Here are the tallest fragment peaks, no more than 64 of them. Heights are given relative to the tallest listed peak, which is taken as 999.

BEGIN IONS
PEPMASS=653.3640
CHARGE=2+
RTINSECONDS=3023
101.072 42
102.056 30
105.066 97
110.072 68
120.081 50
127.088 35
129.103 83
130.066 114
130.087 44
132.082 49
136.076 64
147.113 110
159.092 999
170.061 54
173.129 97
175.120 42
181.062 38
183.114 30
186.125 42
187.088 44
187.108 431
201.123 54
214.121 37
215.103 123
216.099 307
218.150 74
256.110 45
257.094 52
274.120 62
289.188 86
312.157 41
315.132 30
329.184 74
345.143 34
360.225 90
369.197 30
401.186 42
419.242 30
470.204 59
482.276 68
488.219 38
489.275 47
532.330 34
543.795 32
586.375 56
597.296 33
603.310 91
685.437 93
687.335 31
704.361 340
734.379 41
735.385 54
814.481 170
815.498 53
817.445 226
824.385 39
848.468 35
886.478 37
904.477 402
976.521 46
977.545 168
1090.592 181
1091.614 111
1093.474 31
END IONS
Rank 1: SQLYEVVIQAR, probability 99%
Modifications: none
Monoisotopic mass: 1304.7089 Da
Mass error: +3.5 ppm
Intensity explained: 18%
From protein: Translation factor GUF1, mitochondrial (GUF1, P46943)
Taxon: Saccharomyces cerevisiae
Measured neutral mass: 1304.713 Da
What each peak is:
175.120 y1
586.375 y5
685.437 y6
814.481 y7
977.545 y8
489.275 y8++
216.099 b2
329.184 b3
312.157 b3-NH3
101.072 imm(Q)
102.056 imm(E)
136.076 imm(Y)

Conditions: Sample source (organism): Saccharomyces cerevisiae. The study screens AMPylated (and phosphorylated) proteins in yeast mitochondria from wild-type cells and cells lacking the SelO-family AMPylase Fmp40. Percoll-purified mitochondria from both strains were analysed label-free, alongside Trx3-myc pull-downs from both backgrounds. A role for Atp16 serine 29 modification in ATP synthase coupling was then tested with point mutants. Digestion protease: trypsin. Fragmentation: HCD.